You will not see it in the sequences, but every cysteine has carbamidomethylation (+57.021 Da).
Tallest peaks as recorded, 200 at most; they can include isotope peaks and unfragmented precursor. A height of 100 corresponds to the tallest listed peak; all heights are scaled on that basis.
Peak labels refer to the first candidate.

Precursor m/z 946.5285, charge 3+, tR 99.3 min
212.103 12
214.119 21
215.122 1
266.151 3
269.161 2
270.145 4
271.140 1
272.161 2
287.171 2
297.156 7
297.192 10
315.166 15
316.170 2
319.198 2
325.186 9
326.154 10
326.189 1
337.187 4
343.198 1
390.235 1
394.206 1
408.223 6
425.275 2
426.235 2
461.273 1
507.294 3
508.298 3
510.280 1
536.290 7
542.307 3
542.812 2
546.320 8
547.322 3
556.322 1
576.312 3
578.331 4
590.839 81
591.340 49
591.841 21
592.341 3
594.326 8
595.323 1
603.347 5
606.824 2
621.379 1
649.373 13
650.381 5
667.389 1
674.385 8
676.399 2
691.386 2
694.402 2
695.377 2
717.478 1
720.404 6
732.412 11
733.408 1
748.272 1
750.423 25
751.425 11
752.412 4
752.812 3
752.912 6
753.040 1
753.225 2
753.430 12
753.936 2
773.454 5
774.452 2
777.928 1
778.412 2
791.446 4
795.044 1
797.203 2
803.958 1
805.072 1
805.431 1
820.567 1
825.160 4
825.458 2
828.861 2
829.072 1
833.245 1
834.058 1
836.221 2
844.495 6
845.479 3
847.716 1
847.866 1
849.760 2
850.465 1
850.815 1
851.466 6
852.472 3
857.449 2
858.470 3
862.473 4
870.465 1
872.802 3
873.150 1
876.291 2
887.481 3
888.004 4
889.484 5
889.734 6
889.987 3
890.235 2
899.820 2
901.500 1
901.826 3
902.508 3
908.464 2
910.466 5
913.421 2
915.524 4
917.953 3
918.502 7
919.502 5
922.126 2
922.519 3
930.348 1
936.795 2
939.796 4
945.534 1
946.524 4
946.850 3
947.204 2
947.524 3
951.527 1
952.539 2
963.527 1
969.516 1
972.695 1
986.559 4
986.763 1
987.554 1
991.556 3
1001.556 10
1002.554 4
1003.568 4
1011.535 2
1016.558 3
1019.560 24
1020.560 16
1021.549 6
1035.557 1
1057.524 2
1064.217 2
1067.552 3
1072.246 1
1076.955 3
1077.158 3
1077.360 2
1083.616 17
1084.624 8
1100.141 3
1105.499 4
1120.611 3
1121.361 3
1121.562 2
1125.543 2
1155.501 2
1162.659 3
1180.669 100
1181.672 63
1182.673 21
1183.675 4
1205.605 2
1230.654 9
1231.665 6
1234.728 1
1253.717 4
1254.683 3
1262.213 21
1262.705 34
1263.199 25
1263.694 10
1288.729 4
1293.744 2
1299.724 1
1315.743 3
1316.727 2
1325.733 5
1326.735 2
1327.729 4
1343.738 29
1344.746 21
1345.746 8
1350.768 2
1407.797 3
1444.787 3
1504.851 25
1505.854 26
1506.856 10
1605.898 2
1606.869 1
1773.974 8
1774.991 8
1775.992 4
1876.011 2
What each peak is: 319.198 y3 +TAK | 390.235 y4 +A | 461.273 y5 +A | 603.347 y7 +AA | 674.385 y8 +A | 773.454 y9 +V | 844.495 y10 +A | 915.524 y11 +A | 986.559 y12 +A | 1083.616 y13 +P | 542.307 y13 2+ | 1180.669 y14 +P | 590.839 y14 2+ | 1293.744 y15 +L | 1350.768 y16 +G | 1407.797 y17 +G | 1504.851 y18 +P | 1605.898 y19 +T | 1773.974 y21 +PA | 1262.213 y28 2+ | 214.119 b2 +[+43.0058]-AV | 315.166 b3 +T | 963.527 b9 | 1162.659 y14-H2O | 297.156 b3-H2O | 394.206 b4-H2O | 287.171 a3 | 946.524 precursor 3+ | 212.103 internal PGG | 266.151 internal PPA | 270.145 internal TPA | 325.186 internal PGGL | 326.154 internal PPM | 337.187 internal PPAA | 408.223 internal PPAAA | 425.275 internal PLLT | 507.294 internal PPAAAV | 536.290 internal PPMPL | 649.373 internal PPMPLL | 215.122 b2 isotope | 316.170 b3 isotope | 326.189 internal PGGL isotope | 542.812 y13 2+ isotope | 591.340 y14 2+ isotope | 591.841 y14 2+ 2nd isotope | 592.341 y14 2+ 3rd isotope | 650.381 internal PPMPLL isotope | 774.452 y9 isotope | 946.850 precursor 3+ isotope | 987.554 y12 isotope | 1084.624 y13 isotope | 1181.672 y14 isotope | 1182.673 y14 2nd isotope | 1183.675 y14 3rd isotope | 1262.705 y28 2+ isotope | 1263.199 y28 2+ 2nd isotope | 1263.694 y28 2+ 3rd isotope | 1505.854 y18 isotope | 1506.856 y18 2nd isotope | 1774.991 y21 isotope | 1775.992 y21 2nd isotope
Best candidate: [+43.0058]-AVTPPMPLLTPATPGGLPPAAAVAAAAATAK
Match confidence: confident, 99%
Lower-ranked matches: n/a
Mods: carbamylation on the N-terminus
Molecular formula: C128H213N33O37S
Monoisotopic mass: 2836.5521 Da
Precursor mass error: +4.1 ppm
Bonds covered: 20 of 30
Source protein: Poly(U)-binding-splicing factor PUF60 (PUF60, Q9UHX1)
Residues: 302-332
Taxon: Homo sapiens

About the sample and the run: The biological source of the sample is Homo sapiens. The sample: strain: U2OS; treatment: untreated; time: 0 h; extract: His10-SUMO-2 conjugate purification (denaturing). Proteolytic enzyme: trypsin. The fragments were produced by HCD.